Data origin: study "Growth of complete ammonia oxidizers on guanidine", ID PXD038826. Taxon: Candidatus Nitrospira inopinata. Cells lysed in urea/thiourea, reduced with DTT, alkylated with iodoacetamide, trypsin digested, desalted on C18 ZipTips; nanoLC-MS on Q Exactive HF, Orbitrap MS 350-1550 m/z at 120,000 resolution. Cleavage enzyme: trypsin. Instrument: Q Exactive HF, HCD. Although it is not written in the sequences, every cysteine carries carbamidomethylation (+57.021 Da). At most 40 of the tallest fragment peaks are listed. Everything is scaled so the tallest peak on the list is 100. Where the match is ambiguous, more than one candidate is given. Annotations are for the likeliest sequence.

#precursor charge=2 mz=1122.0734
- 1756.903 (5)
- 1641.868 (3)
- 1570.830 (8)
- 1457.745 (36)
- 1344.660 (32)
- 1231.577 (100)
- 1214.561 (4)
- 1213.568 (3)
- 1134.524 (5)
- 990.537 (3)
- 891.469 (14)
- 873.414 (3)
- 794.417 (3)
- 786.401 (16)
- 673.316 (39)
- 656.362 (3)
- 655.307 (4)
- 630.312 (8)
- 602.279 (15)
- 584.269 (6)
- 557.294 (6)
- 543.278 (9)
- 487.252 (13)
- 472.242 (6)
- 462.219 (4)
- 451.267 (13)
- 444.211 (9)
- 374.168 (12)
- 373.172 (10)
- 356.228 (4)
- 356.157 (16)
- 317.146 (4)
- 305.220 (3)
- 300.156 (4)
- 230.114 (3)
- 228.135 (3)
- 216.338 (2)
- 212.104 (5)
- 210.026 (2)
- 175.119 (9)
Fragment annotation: 175.119 (y1); 451.267 (y3); 873.414 (y7); 1134.524 (y10); 1231.577 (y11); 1344.660 (y12); 1570.830 (y14); 1641.868 (y15); 1756.903 (y16); 230.114 (b2); 317.146 (b3); 374.168 (b4); 487.252 (b5); 602.279 (b6); 673.316 (b7); 786.401 (b8); 1213.568 (y11-H2O); 1214.561 (y11-NH3); 212.104 (b2-H2O); 356.157 (b4-H2O); 584.269 (b6-H2O); 655.307 (b7-H2O); 300.156 (internal LDA); 373.172 (internal SGLD)
Proposed sequence: (carb)-SVSGLDAIILPGGFSYGDYLR [90%]
Modifications: carbamylation on the N-terminus
Molecular formula: C102H155N25O32
Calculated mass: 2242.1270 Da
Error: +2.3 ppm
Share of listed intensity explained: 74%
Backbone bonds with an ion: 13 of 20
Protein match: Phosphoribosylformylglycinamidine synthase subunit PurQ (purQ, A0A0S4KUB2)
Residues: 38-58
Taxon: Candidatus Nitrospira